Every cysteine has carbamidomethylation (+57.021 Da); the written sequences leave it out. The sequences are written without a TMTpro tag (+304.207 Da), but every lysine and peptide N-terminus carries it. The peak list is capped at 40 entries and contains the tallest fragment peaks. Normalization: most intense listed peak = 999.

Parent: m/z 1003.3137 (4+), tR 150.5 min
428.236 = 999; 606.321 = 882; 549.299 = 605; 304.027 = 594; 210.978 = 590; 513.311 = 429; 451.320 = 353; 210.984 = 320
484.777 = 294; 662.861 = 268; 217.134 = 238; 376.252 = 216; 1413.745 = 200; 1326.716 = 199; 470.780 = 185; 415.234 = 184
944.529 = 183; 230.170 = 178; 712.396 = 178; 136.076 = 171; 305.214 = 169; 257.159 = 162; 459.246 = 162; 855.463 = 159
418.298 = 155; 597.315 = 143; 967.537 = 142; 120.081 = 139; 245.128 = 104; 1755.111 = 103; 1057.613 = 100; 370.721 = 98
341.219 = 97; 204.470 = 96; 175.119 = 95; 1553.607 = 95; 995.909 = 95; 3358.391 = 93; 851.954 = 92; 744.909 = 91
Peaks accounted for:
  175.12 y1 +R
  459.25 y3 +HF
  944.53 y8
  1057.61 y9 +L
  1326.72 y12 +GPD
  1413.75 y13 +S
  376.25 b1 +A
  513.31 b2 +H
  257.16 b2^2
  370.72 b4^2 +LN
  855.46 b5 +D
  428.24 b5^2
  484.78 b6^2 +L
  549.30 b7^2 +E
  606.32 b8^2 +N
  662.86 b9^2 +I
  712.40 b10^2 +V
  597.32 b8-H2O^2
  967.54 b15-NH3^2
  217.13 int. PF-CO
  245.13 int. PF
  341.22 int. LGIG
  415.23 int. PFLG
  120.08 imm. F
  136.08 imm. Y
  305.21 tag ion
Top hit: AHLNDLENIVPFLGIGLLYSLSGPDLSTALIHFR
Conf.: 90%
Also possible: -
Molecular formula: C180[13C]7H294N44[15N]2O51
Calculated mass: 4009.2002 Da
Precursor mass error: +6.4 ppm
Matched intensity: 69%
Backbone bonds with an ion: 15 of 33
Taxon: Rattus norvegicus
Order taken from the database: L3-N4, P11-L21, G23-D25, S27-I31, H32-F33

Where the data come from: Source organism: Rattus norvegicus. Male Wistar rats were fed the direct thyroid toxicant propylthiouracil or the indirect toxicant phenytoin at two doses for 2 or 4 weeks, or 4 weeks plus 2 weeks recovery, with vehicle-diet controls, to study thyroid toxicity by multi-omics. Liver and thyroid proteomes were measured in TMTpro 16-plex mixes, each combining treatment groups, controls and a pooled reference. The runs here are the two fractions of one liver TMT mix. The sample: strain: Wistar (RjHan:WI), male; material: liver; fraction: 1. The proteins were cleaved with trypsin. Data were collected with HCD fragmentation on Q Exactive HF.